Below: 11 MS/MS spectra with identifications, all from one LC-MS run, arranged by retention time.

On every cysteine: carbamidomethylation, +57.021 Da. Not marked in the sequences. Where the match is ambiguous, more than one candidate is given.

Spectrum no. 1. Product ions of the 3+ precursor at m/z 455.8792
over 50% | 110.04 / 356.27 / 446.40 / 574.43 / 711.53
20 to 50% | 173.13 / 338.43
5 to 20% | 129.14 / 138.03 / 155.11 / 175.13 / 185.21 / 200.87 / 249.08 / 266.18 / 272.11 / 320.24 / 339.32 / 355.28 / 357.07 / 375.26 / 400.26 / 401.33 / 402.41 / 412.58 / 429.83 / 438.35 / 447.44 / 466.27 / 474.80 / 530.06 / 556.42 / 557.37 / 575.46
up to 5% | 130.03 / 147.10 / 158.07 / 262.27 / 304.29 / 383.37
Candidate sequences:
- AM[Oxidation]AQGFNDDPKR (confidence 90%)
Modifications: oxidation on M2
Elemental formula: C56H88N18O20S
Species: Toxoplasma gondii
Residues whose order the peaks leave open: A1-M2, A3-G5, F6-D9, P10-K11
Peak assignments:
175.13 y1
400.26 y3
446.40 y7++
574.43 y10++
110.04 b2++
158.07 y1-NH3
272.11 b3-H2O
262.27 a3

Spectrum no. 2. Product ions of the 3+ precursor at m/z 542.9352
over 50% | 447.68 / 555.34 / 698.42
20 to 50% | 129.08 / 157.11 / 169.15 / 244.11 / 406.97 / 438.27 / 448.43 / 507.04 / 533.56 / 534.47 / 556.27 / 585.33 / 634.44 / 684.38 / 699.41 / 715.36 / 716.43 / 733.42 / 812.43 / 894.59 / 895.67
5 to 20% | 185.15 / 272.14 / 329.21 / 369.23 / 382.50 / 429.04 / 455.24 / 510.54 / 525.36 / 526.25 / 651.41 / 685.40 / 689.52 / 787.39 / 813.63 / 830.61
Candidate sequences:
- QSTSQSNPVIM[Oxidation]GHPK (confidence 90%)
Modifications: oxidation on M11
Elemental formula: C67H111N21O24S
Species: Toxoplasma gondii
Residues whose order the peaks leave open: Q1-N7, P8-V9, G12-H13, P14-K15
Peak assignments:
244.11 y2
438.27 y4
585.33 y5
698.42 y6
894.59 y8
447.68 y8++
733.42 b7
129.08 y1-H2O
715.36 b7-H2O
812.43 b8-H2O
406.97 b8-H2O++
699.41 y6 M+1
895.67 y8 M+1

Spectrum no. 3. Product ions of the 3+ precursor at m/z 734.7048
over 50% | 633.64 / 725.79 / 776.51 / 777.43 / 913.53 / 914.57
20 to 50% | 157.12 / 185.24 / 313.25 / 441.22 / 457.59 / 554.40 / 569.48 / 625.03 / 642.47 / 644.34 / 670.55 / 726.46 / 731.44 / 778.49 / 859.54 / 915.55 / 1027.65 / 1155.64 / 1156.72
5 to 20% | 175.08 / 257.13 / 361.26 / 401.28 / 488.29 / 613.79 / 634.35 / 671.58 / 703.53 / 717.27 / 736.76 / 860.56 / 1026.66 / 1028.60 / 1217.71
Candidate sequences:
- KADKQVESVGATEQSGVSPER (confidence 90%)
Modifications: none
Elemental formula: C90H152N28O36
Species: Toxoplasma gondii
Residues whose order the peaks leave open: K1-V6, E7-V9, G10-E13, G16-V17
Peak assignments:
175.08 y1
401.28 y3
488.29 y4
644.34 y6
731.44 y7
859.54 y8
1217.71 y12
670.55 b6
736.76 b14++
633.64 b19+++
157.12 y1-H2O
569.48 y5-H2O
554.40 b5-NH3
642.47 a6

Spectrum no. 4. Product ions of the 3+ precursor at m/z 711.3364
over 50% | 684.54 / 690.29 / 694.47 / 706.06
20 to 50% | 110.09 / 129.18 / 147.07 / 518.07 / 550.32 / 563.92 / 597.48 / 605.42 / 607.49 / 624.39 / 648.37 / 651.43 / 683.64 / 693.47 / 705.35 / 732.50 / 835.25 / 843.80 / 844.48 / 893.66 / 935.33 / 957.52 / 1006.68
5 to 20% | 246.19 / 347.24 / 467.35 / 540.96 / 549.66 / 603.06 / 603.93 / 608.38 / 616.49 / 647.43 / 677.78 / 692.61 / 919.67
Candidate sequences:
- EEM[Oxidation]RPSGEGHSSTDGLVTVK (confidence 90%)
Modifications: oxidation on M3
Elemental formula: C86H142N26O35S
Species: Toxoplasma gondii
Residues whose order the peaks leave open: E1-H10, S12-D14, G15-L16
Peak assignments:
147.07 y1
246.19 y2
347.24 y3
616.49 y6
919.67 y9
1006.68 y10
563.92 b10++
607.49 b11++
843.80 b16++
893.66 b17++
129.18 y1-H2O
705.35 precursor-H2O+++
110.09 immonium H

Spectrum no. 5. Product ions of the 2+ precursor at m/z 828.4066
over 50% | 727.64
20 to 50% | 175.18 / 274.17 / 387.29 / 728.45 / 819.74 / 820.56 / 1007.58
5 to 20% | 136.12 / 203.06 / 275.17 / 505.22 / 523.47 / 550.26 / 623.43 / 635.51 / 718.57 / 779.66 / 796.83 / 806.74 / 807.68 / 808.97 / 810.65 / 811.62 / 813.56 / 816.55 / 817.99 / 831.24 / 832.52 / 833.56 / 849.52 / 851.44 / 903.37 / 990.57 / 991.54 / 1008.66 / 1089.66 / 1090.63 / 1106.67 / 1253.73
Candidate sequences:
- SDALYVGTPEEYRR (confidence 99%)
Modifications: none
Elemental formula: C72H110N20O25
Species: Toxoplasma gondii
Residues whose order the peaks leave open: S1-D2, G7-T8, P9-E10, E11-R14
Peak assignments:
623.43 y4
849.52 y6
1007.58 y8
1106.67 y9
635.51 y10++
727.64 y12++
203.06 b2
274.17 b3
387.29 b4
550.26 b5
832.52 y6-NH3
990.57 y8-NH3
1089.66 y9-NH3
718.57 y12-H2O++
175.18 y1 or a2
819.74 precursor-H2O++
136.12 immonium Y
833.56 y6-NH3 M+1
991.54 y8-NH3 M+1
1008.66 y8 M+1

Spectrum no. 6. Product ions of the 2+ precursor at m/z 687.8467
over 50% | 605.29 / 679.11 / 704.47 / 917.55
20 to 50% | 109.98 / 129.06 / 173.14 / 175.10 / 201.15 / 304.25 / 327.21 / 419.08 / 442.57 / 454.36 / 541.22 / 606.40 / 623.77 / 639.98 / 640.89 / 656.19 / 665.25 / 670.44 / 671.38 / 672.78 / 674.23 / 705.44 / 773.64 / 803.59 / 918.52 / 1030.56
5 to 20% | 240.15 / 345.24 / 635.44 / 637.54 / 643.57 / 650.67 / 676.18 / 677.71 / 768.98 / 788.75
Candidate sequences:
- LSGSLNVVGEDER (confidence 99%)
Modifications: none
Elemental formula: C56H95N17O23
Species: Toxoplasma gondii
Residues whose order the peaks leave open: L1-S2, G3-S4, G9-E10
Peak assignments:
175.10 y1
304.25 y2
419.08 y3
605.29 y5
704.47 y6
803.59 y7
917.55 y8
1030.56 y9
201.15 b2
345.24 b4
240.15 b3-H2O
327.21 b4-H2O
173.14 a2
679.11 precursor-H2O++
606.40 y5 M+1
705.44 y6 M+1

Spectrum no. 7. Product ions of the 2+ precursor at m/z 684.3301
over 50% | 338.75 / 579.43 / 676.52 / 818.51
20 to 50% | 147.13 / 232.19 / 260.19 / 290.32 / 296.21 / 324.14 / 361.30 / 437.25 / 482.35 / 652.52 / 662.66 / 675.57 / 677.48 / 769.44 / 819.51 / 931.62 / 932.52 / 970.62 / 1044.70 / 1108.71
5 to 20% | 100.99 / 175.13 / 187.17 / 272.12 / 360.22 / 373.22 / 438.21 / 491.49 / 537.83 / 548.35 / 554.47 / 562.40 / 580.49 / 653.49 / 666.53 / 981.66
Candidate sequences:
- CYLIGSGFSAHR (confidence 90%)
Modifications: only the fixed ones
Elemental formula: C60H90N18O17S
Species: Toxoplasma gondii
Residues whose order the peaks leave open: C1-Y2, G5-H11
Peak assignments:
175.13 y1
818.51 y8
931.62 y9
1044.70 y10
324.14 b2
437.25 b3
296.21 a2
579.43 a5
675.57 precursor-H2O++
438.21 b3 M+1
819.51 y8 M+1
932.52 y9 M+1

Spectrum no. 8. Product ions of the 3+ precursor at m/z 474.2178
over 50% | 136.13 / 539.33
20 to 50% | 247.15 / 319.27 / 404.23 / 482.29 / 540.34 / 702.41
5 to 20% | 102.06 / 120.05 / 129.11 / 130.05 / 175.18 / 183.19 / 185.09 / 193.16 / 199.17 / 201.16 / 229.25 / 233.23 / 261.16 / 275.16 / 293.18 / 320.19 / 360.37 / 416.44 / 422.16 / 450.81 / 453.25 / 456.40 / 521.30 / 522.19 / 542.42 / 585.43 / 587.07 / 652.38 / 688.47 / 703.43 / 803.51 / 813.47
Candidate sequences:
- EYEVPTYGYGSR (confidence 99%)
Modifications: none
Elemental formula: C64H89N15O22
Species: Toxoplasma gondii
Residues whose order the peaks leave open: E1-Y2, G10-S11
Peak assignments:
175.18 y1
319.27 y3
482.29 y4
539.33 y5
702.41 y6
803.51 y7
450.81 y8++
293.18 b2
422.16 b3
521.30 b4
360.37 b6++
275.16 b2-H2O
404.23 b3-H2O
102.06 a1
136.13 immonium Y
540.34 y5 M+1
703.43 y6 M+1

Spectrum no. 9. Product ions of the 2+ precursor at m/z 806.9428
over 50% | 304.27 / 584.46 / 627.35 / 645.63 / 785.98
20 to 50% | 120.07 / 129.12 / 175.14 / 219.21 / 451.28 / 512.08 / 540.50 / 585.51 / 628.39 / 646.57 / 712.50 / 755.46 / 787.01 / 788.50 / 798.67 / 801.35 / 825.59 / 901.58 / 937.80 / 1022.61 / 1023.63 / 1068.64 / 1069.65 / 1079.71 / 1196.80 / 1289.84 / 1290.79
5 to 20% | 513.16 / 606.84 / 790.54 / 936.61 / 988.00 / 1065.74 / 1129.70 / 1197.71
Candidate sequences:
- FVGLQDQLQPLAQR (confidence 99%)
Modifications: none
Elemental formula: C72H117N21O21
Species: Toxoplasma gondii
Residues whose order the peaks leave open: F1-G3, D6-Q7, P10-Q13
Peak assignments:
175.14 y1
584.46 y5
712.50 y6
825.59 y7
1068.64 y9
1196.80 y10
304.27 b3
788.50 b7
901.58 b8
936.61 y8-NH3
219.21 a2
585.51 y5 M+1
1069.65 y9 M+1
1197.71 y10 M+1

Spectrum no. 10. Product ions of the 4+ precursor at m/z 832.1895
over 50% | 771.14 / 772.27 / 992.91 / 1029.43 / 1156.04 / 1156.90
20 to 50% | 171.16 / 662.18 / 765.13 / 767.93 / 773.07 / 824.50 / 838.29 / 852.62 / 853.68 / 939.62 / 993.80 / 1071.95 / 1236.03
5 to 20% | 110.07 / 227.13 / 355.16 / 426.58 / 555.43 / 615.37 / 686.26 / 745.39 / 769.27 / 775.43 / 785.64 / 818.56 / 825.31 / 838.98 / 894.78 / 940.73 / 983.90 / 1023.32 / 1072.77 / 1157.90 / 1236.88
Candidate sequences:
- VAAPEGAFLCPASAPVLHSSSSLHSPTVAVLPR (confidence 90%)
Modifications: only the fixed ones
Elemental formula: C148H237N41O44S
Species: Toxoplasma gondii
Residues whose order the peaks leave open: V1-A2, A3-L9, P11-A12, S13-A14, P15-V16, H18-H24, P26-V28, A29-R33
Peak assignments:
555.43 y5
852.62 y8
939.62 y9
838.29 y16++
894.78 y17++
992.91 y19++
662.18 y19+++
1071.95 y21++
1156.04 y23++
771.14 y23+++
1236.03 y24++
824.50 y24+++
171.16 b2
110.07 immonium H
853.68 y8 M+1
940.73 y9 M+1

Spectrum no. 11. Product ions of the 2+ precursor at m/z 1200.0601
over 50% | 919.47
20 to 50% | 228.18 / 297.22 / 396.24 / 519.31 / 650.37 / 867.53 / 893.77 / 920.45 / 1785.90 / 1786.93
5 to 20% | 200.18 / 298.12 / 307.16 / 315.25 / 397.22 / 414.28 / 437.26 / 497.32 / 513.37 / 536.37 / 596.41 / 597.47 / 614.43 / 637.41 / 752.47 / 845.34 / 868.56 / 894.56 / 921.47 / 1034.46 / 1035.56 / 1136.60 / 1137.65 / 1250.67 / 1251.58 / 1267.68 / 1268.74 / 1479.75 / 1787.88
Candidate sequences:
- NLSVVTPPELVTDDPGDMPDCK (confidence 99%)
Modifications: only the fixed ones
Elemental formula: C101H163N25O38S2
Species: Toxoplasma gondii
Residues whose order the peaks leave open: N1-L2, P8-D13, P15-D17, P19-D20, C21-K22
Peak assignments:
307.16 y2
519.31 y4
650.37 y5
919.47 y8
1034.46 y9
845.34 y15++
1785.90 y16
893.77 y16++
228.18 b2
315.25 b3
414.28 b4
513.37 b5
614.43 b6
297.22 b3-H2O
396.24 b4-H2O
596.41 b6-H2O
200.18 a2
1250.67 y11 or b12
920.45 y8 M+1
1035.56 y9 M+1
1786.93 y16 M+1

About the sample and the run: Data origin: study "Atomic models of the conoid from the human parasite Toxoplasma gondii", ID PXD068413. Source organism: Toxoplasma gondii. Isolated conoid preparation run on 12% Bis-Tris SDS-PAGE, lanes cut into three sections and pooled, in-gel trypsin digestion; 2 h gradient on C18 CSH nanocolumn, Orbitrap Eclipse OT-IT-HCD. Digested with trypsin. Data acquired on Orbitrap Eclipse. MS2 resolution: low (0.5 m/z tolerance).